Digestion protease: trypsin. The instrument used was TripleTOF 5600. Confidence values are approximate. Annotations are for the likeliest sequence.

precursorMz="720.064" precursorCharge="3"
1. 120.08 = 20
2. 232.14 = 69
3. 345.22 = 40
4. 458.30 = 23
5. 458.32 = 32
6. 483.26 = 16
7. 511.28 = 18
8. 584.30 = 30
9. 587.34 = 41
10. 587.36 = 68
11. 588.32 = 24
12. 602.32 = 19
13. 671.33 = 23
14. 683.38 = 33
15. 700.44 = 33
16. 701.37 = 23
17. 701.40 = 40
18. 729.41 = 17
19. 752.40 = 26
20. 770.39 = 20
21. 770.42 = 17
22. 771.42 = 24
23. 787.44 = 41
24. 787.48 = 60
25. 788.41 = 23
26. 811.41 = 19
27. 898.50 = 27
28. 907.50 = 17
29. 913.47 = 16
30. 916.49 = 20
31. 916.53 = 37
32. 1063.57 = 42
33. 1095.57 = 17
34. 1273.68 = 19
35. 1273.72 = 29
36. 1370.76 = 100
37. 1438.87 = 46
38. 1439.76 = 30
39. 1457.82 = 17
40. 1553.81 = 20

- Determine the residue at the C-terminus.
  Arginine (R).

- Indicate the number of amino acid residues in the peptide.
  21 residues long.

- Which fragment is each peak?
  y2 +GR 232.14, y3 +L 345.22, y4 +L 458.32, y5 +E 587.36, y6 +L 700.44, y7 +S 787.48, y8 +E 916.49, y9 +F 1063.57, y11 +PL 1273.72, y12 +P 1370.76, y13 +S 1457.82, y13(2+) 729.41, b7 602.32, b8 +V 701.37, b9 +S 788.41, y8-H2O 898.50, y13-H2O 1439.76, y14-NH3(2+) 770.42, b6-H2O 483.26, b7-H2O 584.30, b8-H2O 683.38, b9-H2O 770.39, b16-H2O 1553.81, immonium F 120.08

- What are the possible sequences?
  VAATGTTVSPPLFESLELLGR
Probability correct: 99%
Next best: none found

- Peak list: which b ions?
  b7, b8 and b9.

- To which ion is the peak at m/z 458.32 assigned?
  The peak at m/z 458.32 is the ion y4, which here means the last 4 residues (LLGR), charge 1+.

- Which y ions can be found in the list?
  y2, y3, y4, y5, y6, y7, y8, y9, y11, y12 and y13.